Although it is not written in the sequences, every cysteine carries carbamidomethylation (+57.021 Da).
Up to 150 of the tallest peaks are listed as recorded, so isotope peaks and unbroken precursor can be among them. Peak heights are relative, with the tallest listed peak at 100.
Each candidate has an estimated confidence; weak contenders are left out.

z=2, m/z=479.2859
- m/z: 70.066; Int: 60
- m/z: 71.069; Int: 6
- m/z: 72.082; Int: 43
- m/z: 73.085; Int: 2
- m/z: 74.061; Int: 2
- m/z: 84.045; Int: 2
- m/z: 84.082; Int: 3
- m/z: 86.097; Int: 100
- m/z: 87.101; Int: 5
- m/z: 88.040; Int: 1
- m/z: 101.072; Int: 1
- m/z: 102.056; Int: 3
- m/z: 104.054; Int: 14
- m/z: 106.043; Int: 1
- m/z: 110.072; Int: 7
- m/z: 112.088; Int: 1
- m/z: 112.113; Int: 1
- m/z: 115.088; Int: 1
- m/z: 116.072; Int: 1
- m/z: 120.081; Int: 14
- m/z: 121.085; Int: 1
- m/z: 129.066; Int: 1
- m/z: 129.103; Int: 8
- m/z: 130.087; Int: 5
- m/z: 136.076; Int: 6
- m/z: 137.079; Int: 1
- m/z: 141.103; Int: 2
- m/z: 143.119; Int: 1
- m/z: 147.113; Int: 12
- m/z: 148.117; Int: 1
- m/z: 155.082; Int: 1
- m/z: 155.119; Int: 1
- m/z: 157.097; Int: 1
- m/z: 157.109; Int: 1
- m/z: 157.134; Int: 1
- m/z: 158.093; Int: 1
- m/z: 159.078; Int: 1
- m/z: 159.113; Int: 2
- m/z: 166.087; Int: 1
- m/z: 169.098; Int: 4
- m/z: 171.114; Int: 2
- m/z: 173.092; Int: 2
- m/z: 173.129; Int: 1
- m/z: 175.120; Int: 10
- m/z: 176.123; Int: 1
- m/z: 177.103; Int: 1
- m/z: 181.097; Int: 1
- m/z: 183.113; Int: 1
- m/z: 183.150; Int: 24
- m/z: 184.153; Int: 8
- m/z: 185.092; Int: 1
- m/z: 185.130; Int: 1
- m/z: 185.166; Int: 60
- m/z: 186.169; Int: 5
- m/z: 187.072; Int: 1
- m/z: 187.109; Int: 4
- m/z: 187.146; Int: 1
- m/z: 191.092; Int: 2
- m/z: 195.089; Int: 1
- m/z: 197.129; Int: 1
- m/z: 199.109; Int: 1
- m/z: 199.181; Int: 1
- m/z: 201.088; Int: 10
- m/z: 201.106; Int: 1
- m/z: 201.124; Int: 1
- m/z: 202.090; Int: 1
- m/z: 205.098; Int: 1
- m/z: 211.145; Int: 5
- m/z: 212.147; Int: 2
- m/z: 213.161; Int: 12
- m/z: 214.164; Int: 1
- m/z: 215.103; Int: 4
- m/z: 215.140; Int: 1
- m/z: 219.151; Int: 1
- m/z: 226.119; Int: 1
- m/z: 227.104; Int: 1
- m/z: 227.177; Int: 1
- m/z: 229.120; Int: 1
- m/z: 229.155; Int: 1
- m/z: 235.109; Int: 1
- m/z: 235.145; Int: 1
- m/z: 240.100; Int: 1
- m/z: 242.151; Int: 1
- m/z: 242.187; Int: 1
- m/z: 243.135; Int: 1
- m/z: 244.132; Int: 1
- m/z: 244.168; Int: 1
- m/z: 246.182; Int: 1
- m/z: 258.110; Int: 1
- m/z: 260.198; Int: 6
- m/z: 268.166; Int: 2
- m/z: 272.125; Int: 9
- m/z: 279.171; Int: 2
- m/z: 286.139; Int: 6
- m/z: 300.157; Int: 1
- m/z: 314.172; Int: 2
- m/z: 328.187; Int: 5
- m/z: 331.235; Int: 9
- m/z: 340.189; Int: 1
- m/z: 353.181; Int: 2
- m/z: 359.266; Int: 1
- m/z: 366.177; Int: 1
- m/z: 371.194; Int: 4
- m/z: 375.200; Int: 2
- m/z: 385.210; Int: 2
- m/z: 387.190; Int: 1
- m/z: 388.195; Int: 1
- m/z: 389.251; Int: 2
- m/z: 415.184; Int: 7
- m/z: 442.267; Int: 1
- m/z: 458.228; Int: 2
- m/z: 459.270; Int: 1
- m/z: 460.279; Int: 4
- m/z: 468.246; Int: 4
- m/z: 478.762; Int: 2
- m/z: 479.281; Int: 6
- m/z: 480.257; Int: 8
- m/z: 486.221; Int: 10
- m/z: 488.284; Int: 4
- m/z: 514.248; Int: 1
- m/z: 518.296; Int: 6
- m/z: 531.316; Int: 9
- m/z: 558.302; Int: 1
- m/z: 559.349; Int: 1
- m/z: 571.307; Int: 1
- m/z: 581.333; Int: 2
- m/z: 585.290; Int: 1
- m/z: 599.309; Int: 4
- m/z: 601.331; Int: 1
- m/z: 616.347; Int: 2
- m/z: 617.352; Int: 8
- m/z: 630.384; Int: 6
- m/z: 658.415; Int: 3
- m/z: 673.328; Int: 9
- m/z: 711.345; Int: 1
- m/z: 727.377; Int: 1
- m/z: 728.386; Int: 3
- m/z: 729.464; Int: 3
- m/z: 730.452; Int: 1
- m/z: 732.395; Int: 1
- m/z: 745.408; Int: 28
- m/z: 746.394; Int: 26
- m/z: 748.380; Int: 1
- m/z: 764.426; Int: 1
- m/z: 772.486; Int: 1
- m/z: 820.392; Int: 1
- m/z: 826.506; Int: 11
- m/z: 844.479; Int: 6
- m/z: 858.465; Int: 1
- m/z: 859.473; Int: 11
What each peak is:
147.113	y1
260.198	y2
331.235	y3
460.279	y4
531.316	y5
630.384	y6
745.408	y7
844.479	y8
213.161	b2
328.187	b3
129.103	y1-H2O
130.087	y1-NH3
242.187	y2-H2O
442.267	y4-H2O
728.386	y7-NH3
185.166	a2
143.119	int(VA-CO)
157.134	int(AL-CO)
171.114	int(VA)
173.092	int(AE-CO)
185.130	int(AL)
187.109	int(VD-CO)
201.088	int(AE)
215.103	int(VD)
272.125	int(AEA)
286.139	int(DVA)
300.157	int(VAE)
314.172	int(VDV)
371.194	int(VAEA)
385.210	int(VDVA)
415.184	int(DVAE)
72.082	imm. V
84.045	imm. E-H2O
84.082	imm. K-NH3
86.097	imm. L/I
88.040	imm. D
102.056	imm. E
73.085	imm. V M+1
87.101	imm. L/I M+1
148.117	y1 M+1
186.169	a2 M+1
202.090	int(AE) M+1
214.164	b2 M+1
Top candidate: LVDVAEALK
Conf.: almost certain
Mods: none
Formula: C43H76N10O14
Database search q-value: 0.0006
Protein match: Enhanced intracellular survival protein (eis1, A0ABY3YVV7)
Residues: 295-303
Species: Streptomyces rimosus
Precursor neutral mass: 956.557 Da

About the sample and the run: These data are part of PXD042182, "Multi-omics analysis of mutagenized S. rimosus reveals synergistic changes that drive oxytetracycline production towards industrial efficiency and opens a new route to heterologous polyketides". Taxonomy: Streptomyces rimosus subsp. rimosus. Recorded for this sample: material: cells. Digestion of the proteins employed trypsin. Data acquired on Q Exactive HF. Processing: isotope clusters collapsed and converted to charge 1; other peaks left as measured.